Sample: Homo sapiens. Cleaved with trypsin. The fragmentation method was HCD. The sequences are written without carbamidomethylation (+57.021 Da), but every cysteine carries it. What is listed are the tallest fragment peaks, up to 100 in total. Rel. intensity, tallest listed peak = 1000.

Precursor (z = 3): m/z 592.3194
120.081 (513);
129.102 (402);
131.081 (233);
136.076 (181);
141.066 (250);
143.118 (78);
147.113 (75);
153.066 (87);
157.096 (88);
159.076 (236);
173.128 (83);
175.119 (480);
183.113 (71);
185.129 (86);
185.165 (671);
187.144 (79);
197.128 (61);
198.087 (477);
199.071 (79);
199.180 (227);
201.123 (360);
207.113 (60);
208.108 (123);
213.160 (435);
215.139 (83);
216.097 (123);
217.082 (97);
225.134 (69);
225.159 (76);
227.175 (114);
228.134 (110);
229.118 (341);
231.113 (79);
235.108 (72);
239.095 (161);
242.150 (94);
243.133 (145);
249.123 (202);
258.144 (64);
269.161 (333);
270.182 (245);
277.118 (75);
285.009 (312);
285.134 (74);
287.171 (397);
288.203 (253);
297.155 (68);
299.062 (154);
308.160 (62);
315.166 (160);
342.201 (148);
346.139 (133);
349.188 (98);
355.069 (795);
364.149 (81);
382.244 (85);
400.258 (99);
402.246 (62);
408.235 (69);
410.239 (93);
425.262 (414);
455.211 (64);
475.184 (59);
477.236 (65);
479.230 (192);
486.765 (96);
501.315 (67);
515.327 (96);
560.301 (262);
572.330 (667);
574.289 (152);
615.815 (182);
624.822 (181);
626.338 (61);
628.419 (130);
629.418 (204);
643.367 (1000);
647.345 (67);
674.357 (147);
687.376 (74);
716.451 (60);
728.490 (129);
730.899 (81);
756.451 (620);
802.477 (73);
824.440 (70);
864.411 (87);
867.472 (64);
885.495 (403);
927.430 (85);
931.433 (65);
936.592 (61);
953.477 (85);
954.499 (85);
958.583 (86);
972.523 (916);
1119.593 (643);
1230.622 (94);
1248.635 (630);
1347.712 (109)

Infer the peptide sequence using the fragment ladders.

Given a precursor m/z of 592.3194 and a charge of 3+, the neutral mass equals 1773.936 Da.

Here is the y series, read from the C-terminus and starting from water plus a proton (19.018):
y1 175.119: +156.101 = R
y2 288.203: +113.084 = L/I
y3 425.262: +137.059 = H
y4 572.330: +147.068 = F
y5 643.367: +71.037 = A
y6 756.451: +113.084 = L/I
y7 885.495: +129.044 = E
y8 972.523: +87.028 = S
y9 1119.593: +147.070 = F
y10 1248.635: +129.042 = E
y11 1347.712: +99.077 = V
Last y ion to whole peptide (MH+): 427.23 = a gap (residues unknown)

b ladder as read from the N-terminus, with a proton (1.007) as the base:
b2 159.076: +158.069 = perhaps A + S, or G + T (order unknown)
b3 216.097: +57.021 = G
b4 315.166: +99.069 = V

Joining the ladders at b 315.166 and y 1347.712: 113.07 = L/I

The steps fix <158.069>GVLVEFSELAFHLR, where a mass stands for residues that they leave open. Mass does not tell L from I, so L stands for either.

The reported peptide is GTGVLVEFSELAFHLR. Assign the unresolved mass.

158.069 = GT (calculated 158.069)
Its calculated mass is 1773.941 Da, and the precursor gives 1773.936.

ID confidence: confident
Annotated peaks: y1 175.119 | y2 288.203 | y3 425.262 | y4 572.330 | y5 643.367 | y6 756.451 | y7 885.495 | y8 972.523 | y8 2+ 486.765 | y9 1119.593 | y9 2+ 560.301 | y10 1248.635 | y10 2+ 624.822 | y11 1347.712 | y11 2+ 674.357 | y12 2+ 730.899 | b2 159.076 | b3 216.097 | b4 315.166 | y3-NH3 408.235 | y5-NH3 626.338 | y10-H2O 1230.622 | y10-H2O 2+ 615.815 | b2-H2O 141.066 | b3-H2O 198.087 | b4-H2O 297.155 | b5-H2O 410.239 | a2 131.081 | a4 287.171 | int GV-CO 129.102 | int GV 157.096 | int LA 185.129 | int VL-CO 185.165 | int SE-H2O 199.071 | int VE-CO 201.123 | int FS-CO 207.113 | int VL 213.160 | int EL-CO 215.139 | int SE 217.082 | int VE 229.118 | int FS 235.108 | int EL 243.133 | int EF-CO 249.123 | int TGV 258.144 | int GVL 270.182 | int EF 277.118 | int FH 285.134 | int LVE 342.201 | int EFS-H2O 346.139 | int EFS 364.149 | int FSEL 477.236 | imm. F 120.081